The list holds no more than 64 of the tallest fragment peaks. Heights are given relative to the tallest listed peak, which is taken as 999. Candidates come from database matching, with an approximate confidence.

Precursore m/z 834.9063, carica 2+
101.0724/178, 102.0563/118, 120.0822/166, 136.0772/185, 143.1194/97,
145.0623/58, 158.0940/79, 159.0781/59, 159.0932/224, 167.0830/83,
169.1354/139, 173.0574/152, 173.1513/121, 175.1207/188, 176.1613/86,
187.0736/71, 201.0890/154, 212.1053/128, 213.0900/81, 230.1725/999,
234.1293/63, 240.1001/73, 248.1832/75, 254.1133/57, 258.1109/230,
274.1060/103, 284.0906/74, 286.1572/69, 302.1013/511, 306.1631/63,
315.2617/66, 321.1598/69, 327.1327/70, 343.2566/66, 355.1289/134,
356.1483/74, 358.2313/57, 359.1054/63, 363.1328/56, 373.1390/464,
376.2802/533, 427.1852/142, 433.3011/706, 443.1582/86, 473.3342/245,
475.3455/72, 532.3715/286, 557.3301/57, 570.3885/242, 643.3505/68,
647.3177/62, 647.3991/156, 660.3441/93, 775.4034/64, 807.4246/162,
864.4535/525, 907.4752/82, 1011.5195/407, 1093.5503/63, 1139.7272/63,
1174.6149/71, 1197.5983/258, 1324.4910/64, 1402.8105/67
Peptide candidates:
1. DGEAVWFGC(cam)DVGK(tmt), probability 99%
Modified residues: carbamidomethylation on C9 and a TMT 6/10/11-plex tag on K13 | Calculated mass: 1667.7816 Da | Share of listed intensity explained: 64% | Cleavages seen: 11 of 12 | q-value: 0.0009 | Measured neutral mass: 1667.798 Da | Order taken from the database: D1-G2
Assignments: y1 at 376.2802; y2 at 433.3011; y3 at 532.3715; y4 at 647.3991; y5 at 807.4246; y6 at 864.4535; y7 at 1011.5195; y8 at 1197.5983; b2 at 173.0574; b3 at 302.1013; b4 at 373.1390; b3-H2O at 284.0906; b4-H2O at 355.1289; a2 at 145.0623; a3 at 274.1060; int. GE-CO at 159.0781; int. GE at 187.0736; int. EA at 201.0890; int. GEA-H2O at 240.1001; int. GEA at 258.1109; int. VW at 286.1572; imm(E) at 102.0563; imm(F) at 120.0822; imm(W) at 159.0932; whole tag at 230.1725

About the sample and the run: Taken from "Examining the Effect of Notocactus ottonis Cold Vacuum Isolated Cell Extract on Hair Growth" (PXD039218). The sample: organism: Mus musculus; material: skin; treatment: vehicle (propylene glycol, ethanol, water); time: 1 week; fraction: 4. The protease here was trypsin. Fragmentation: HCD; instrument: Q Exactive.